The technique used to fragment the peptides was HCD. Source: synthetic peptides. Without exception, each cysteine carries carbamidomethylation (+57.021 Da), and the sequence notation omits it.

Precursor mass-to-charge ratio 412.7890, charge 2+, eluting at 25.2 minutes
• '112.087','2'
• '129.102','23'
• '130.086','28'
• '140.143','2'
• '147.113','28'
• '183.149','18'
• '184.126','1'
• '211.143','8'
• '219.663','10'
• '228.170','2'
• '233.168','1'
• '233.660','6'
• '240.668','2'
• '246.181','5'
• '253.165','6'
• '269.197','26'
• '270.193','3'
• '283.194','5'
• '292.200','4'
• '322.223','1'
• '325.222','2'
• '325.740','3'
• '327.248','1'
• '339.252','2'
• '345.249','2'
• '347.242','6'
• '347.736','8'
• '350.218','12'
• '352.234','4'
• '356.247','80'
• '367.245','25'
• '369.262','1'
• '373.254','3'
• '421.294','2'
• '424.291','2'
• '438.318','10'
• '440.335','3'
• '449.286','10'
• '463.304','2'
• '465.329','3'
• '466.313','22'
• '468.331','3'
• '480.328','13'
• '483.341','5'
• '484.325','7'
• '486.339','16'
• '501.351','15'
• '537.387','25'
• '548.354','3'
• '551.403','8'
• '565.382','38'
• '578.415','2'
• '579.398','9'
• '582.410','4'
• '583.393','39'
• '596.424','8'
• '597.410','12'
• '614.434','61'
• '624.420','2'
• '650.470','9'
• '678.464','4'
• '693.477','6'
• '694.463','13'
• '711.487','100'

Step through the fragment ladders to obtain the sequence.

The precursor's neutral mass is 823.563 Da, given m/z 412.7890 and charge 2+.

y series read C-terminus first; origin at water plus a proton (19.018):
y1 147.113: +128.095 = K
y2 246.181: +99.068 = V
y3 345.249: +99.068 = V
y4 501.351: +156.102 = R
y5 614.434: +113.083 = L/I
y6 711.487: +97.053 = P
Difference between MH+ and the last y ion: 113.08 = L/I

For the b series, read from the N-terminus and start from a proton (1.007):
b2 211.143: +210.136 = tentatively L/I + P, order unknown
b4 480.328: +269.185 = tentatively L/I + R, order unknown
b5 579.398: +99.070 = V
b6 678.464: +99.066 = V
Step from the final b ion to the whole peptide (MH+ - H2O): 128.10 = K

Assigned peptide LPLRVVK, theoretical mass 823.564 Da. The masses do not tell L from I, so that choice is not read from the ladders.

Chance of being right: 99%
Labelled peaks: R-NH3 immonium 112.087, y1-H2O 129.102, y1-NH3 130.086, y1 147.113, a2 183.149, b2 211.143, y2-H2O 228.170, b4++ 240.668, y2 246.181, internal LR 270.193, y3 345.249, y6-NH3++ 347.736, y6++ 356.247, internal PLR 367.245, internal LRV 369.262, b4-NH3 463.304, internal PLRV 466.313, internal LRVV 468.331, b4 480.328, y4-H2O 483.341, y4-NH3 484.325, y4 501.351, a5 551.403, internal PLRVV 565.382, b5 579.398, y5-NH3 597.410, y5 614.434, a6 650.470, b6 678.464, y6-NH3 694.463, y6 711.487